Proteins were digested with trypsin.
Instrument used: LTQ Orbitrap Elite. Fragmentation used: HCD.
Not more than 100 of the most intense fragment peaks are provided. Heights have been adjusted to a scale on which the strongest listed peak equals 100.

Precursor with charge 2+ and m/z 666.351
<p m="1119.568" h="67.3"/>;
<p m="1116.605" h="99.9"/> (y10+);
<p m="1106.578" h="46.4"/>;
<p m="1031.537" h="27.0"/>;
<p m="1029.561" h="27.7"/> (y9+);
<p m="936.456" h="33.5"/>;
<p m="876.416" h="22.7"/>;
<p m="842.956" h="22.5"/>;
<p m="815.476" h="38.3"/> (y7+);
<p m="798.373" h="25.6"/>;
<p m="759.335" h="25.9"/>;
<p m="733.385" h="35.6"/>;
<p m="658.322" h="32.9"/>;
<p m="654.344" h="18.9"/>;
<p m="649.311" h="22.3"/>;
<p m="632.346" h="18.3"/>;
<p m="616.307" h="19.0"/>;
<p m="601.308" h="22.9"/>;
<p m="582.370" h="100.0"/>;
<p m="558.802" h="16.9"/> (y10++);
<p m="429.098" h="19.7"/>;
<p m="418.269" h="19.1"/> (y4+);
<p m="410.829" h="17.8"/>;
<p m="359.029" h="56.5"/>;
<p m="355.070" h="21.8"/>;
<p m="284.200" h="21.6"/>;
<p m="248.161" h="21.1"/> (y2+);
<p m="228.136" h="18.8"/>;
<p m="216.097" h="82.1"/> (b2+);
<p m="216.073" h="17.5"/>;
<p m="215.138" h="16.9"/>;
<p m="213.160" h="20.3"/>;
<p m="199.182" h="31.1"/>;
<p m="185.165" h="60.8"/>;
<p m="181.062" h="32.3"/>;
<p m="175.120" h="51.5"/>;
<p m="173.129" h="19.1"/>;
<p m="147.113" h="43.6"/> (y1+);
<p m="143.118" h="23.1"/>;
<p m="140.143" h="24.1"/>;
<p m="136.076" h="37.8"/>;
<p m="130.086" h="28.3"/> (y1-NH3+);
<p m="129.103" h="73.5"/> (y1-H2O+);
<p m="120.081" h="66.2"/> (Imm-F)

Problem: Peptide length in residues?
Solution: Residue count: 12.

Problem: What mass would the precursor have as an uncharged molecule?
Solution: Result 1330.687 Da; calc: (m/z − 1.00728) × 2.

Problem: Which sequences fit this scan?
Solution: SQSDVFHLGLTK, very high

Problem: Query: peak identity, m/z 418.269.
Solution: That's y4+ at m/z 418.269, in other words the last 4 residues (GLTK), charge 1+.

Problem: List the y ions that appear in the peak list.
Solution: y1, y2, y4, y7, y9 and y10.